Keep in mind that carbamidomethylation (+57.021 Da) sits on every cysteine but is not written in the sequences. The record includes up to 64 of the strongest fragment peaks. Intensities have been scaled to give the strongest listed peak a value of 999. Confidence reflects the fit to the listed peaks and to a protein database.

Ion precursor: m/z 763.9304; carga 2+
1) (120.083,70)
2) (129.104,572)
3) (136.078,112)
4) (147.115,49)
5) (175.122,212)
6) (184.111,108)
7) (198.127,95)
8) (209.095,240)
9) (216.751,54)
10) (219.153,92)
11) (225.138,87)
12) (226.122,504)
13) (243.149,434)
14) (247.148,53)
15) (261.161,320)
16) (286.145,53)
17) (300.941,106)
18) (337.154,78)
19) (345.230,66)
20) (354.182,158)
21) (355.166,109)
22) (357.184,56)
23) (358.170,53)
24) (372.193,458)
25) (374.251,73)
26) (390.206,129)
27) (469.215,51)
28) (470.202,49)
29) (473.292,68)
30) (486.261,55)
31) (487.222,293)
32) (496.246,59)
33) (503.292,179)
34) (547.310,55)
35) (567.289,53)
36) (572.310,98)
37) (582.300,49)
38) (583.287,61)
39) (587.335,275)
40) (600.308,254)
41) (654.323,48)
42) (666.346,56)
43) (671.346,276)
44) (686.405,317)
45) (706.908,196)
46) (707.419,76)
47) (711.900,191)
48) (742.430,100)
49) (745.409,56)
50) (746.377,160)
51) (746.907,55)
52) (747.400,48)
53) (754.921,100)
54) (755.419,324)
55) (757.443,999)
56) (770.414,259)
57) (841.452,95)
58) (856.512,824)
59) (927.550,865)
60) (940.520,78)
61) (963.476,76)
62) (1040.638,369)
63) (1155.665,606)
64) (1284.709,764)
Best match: NKEDLAVAVNQGLR
Reliability: very strong
Mods: none; Calculated monoisotopic mass: 1525.8213 Da; Mass error: +16.4 ppm; Backbone bonds with an ion: 12 of 13; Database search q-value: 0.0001
Fragment assignments: y1 +R 175.122 | y3 +GL 345.230 | y4 +Q 473.292 | y5 +N 587.335 | y6 +V 686.405 | y7 +A 757.443 | y8 +V 856.512 | y9 +A 927.550 | y10 +L 1040.638 | y11 +D 1155.665 | y12 +E 1284.709 | y13^2+ +K 706.908 | b2 +NK 243.149 | b3 +E 372.193 | b4 +D 487.222 | b5 +L 600.308 | b6 +A 671.346 | b7 +V 770.414 | b8 +A 841.452 | b9 +V 940.520 | b2-H2O 225.138 | b2-NH3 226.122 | b3-H2O 354.182 | b3-NH3 355.166 | b4-H2O 469.215 | b5-H2O 582.300 | b5-NH3 583.287 | b6-NH3 654.323 | a5 572.310 | p-H2O^2+ 754.921 | p-NH3^2+ 755.419 | int KEDL 486.261

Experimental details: Recorded for this sample: material: bacterial cells; medium: meat simulation medium; time: exponential growth phase. Proteins were cut into peptides with trypsin. For these measurements the instrument was Q Exactive HF-X and fragmentation was done by HCD.